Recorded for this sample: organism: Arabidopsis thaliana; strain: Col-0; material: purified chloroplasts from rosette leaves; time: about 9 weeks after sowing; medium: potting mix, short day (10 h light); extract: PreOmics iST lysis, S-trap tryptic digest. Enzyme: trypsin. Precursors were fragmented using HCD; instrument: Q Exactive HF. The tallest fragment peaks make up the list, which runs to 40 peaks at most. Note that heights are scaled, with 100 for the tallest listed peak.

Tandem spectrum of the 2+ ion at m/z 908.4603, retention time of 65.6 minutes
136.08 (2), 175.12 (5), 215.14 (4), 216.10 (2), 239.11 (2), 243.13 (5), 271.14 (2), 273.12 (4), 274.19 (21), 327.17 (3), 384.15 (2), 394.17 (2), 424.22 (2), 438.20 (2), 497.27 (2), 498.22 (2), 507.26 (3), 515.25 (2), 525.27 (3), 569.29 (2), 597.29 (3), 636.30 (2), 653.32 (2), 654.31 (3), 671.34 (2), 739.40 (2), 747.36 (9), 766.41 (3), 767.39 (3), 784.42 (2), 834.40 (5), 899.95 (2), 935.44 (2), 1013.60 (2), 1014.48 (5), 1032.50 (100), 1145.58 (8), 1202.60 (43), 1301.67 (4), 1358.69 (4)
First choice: LETNGVGLPTSPSSSDVR (prob. 0.99)
Modifications: none | Elemental formula: C75H126N22O30 | Calculated mass: 1814.9010 Da | Precursor mass error: +2.8 ppm | Matched intensity: 89% | Bond coverage: 11 of 17 | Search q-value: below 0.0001 | Neutral mass: 1814.906 Da
Peaks accounted for: y1 at 175.12, a2 at 215.14, TN internal at 216.10, b2 at 243.13, NGV internal at 271.14, TNG internal at 273.12, y2 at 274.19, b5-NH3 at 498.22, b5 at 515.25, b6-NH3 at 597.29, b7-H2O at 653.32, b7-NH3 at 654.31, b7 at 671.34, y7 at 747.36, b8-H2O at 766.41, b8-NH3 at 767.39, b8 at 784.42, y8 at 834.40, prec-NH3++ at 899.95, y9 at 935.44, y10-H2O at 1014.48, y10 at 1032.50, y11 at 1145.58, y12 at 1202.60, y13 at 1301.67, y14 at 1358.69